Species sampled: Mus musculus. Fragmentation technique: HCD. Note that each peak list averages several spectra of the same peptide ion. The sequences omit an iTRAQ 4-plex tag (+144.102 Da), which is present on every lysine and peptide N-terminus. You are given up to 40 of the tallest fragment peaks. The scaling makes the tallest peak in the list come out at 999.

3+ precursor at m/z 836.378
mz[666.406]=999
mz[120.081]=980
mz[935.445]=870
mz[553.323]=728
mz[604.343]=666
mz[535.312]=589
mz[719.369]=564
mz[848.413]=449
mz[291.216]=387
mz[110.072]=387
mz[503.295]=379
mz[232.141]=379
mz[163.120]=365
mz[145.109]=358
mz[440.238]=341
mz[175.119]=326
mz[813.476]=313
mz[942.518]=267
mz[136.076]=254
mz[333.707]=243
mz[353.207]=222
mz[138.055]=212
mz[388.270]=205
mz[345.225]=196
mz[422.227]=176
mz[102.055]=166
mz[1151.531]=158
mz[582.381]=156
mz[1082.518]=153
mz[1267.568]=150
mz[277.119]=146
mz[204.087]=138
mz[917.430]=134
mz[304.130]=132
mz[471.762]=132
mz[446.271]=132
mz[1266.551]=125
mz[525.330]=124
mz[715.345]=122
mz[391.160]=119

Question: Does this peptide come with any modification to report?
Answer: Yes, modified as follows: phosphorylation on S11.

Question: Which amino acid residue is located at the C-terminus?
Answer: Arginine, i.e. R.

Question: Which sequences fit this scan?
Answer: AHSLLFENSDS[Phospho]FSEDTGTLGR, 95%

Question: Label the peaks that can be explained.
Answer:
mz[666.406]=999 [b5]
mz[120.081]=980 [F immonium]
mz[935.445]=870 [y9]
mz[553.323]=728 [b4]
mz[604.343]=666 [y6]
mz[535.312]=589 [b4-H2O]
mz[719.369]=564 [y7]
mz[848.413]=449 [y8]
mz[291.216]=387 [n/a]
mz[110.072]=387 [H immonium]
mz[503.295]=379 [y5]
mz[232.141]=379 [y2]
mz[163.120]=365 [n/a]
mz[145.109]=358 [intact tag]
mz[440.238]=341 [b3]
mz[175.119]=326 [y1]
mz[813.476]=313 [b6]
mz[942.518]=267 [b7]
mz[136.076]=254 [n/a]
mz[333.707]=243 [b5²⁺]
mz[353.207]=222 [b2]
mz[138.055]=212 [n/a]
mz[388.270]=205 [n/a]
mz[345.225]=196 [y3]
mz[422.227]=176 [b3-H2O]
mz[102.055]=166 [E immonium]
mz[1151.531]=158 [y11-H3PO4]
mz[582.381]=156 [n/a]
mz[1082.518]=153 [y10]
mz[1267.568]=150 [n/a]
mz[277.119]=146 [internal-FE]
mz[204.087]=138 [n/a]
mz[917.430]=134 [y9-H2O]
mz[304.130]=132 [n/a]
mz[471.762]=132 [b7²⁺]
mz[446.271]=132 [y4]
mz[1266.551]=125 [n/a]
mz[525.330]=124 [a4]
mz[715.345]=122 [n/a]
mz[391.160]=119 [internal-FEN]

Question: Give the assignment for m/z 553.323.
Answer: Ion: b4. m/z: 553.323. Corresponds to the first 4 residues (AHSL), charge 1+.

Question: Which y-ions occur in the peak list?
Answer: y1, y2, y3, y4, y5, y6, y7, y8, y9 and y10.

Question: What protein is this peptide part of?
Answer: Phosphatase and actin regulator 4 (Phactr4, Q501J7), residues 434 to 454.